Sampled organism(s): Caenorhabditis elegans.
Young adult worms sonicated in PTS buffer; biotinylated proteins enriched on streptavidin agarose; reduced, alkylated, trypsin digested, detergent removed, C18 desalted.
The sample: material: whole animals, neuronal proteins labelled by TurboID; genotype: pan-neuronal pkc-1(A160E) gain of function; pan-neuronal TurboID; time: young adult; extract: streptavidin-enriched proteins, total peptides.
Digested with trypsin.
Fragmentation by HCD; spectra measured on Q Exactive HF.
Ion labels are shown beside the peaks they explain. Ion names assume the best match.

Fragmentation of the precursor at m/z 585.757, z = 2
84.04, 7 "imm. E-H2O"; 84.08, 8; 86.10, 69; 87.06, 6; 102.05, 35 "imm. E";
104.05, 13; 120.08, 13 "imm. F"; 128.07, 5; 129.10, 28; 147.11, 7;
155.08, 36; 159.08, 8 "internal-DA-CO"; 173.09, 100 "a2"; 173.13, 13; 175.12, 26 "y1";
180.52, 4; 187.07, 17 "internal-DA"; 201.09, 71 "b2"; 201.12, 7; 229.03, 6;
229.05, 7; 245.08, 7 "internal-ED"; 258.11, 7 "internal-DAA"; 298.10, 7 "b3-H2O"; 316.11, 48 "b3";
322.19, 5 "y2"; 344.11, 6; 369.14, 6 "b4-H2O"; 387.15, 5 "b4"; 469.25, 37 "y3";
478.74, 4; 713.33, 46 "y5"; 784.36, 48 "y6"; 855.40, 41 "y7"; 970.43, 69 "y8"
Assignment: AEDAAEDFFR
Probability correct: 99%
Other possibilities: n/a
Formula: C51H71N13O19; Calculated mass: 1169.4989 Da; Matched intensity: 73%; Protein match: Surfeit locus protein 4 homolog (sft-4, Q18864); Observed mass: 1169.499 Da; Order not fixed by the main ion series: A1-E2, E6-D7